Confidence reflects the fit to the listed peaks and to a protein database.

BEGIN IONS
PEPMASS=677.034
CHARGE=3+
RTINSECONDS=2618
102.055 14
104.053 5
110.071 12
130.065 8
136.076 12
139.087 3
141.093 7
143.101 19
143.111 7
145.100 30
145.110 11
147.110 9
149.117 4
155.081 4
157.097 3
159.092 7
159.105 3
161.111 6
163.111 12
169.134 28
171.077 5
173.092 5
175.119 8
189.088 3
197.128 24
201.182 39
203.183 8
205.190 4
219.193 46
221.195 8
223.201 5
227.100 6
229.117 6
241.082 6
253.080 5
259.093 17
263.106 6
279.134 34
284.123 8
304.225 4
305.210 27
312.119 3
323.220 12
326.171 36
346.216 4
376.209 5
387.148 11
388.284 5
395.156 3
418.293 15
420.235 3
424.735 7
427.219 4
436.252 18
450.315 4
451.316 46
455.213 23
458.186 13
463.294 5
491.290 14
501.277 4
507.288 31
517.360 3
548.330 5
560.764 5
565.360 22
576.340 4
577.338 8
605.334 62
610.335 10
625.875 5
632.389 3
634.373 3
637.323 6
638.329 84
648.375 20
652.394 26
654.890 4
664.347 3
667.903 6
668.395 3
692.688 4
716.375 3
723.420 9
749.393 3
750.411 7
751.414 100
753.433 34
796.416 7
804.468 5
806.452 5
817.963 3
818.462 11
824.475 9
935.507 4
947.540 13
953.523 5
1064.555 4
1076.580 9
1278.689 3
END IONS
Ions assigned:
| m/z | ion |
|---|---|
| 451.316 | y1 |
| 565.360 | y2 |
| 652.394 | y3 |
| 753.433 | y4 |
| 824.475 | y5 |
| 953.523 | y6 |
| 1278.689 | y9 |
| 436.252 | b1 |
| 507.288 | b2 |
| 638.329 | b3 |
| 751.414 | b4 |
| 947.540 | b6 |
| 1076.580 | b7 |
| 548.330 | y2-17 |
| 634.373 | y3-18 |
| 935.507 | y6-18 |
| 1064.555 | y7-18 |
| 610.335 | a3 |
| 723.420 | a4 |
| 326.171 | internal PVE |
| 455.213 | internal PVEE |
| 102.055 | E immonium |
| 104.053 | M immonium |
| 305.210 | tag ion |
Rank 1: (itraq8)-MAMIPVEEATSNK(itraq8)
Confidence in the match: 99%
Other candidates: n/a
Calculated mass: 2028.0845 Da
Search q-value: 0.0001
Organism: Penaeus vannamei
Neutral mass: 2028.080 Da
Specificity: one end was not made by the enzyme
Residues whose order the peaks leave open: P5-V6

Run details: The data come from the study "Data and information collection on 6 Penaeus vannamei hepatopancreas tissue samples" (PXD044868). The sample material stems from Penaeus vannamei. Conditions of this sample: material: hepatopancreas; treatment: white spot syndrome virus infection; time: 12 h post infection. The sample was digested using trypsin. For these measurements the instrument was Q Exactive HF.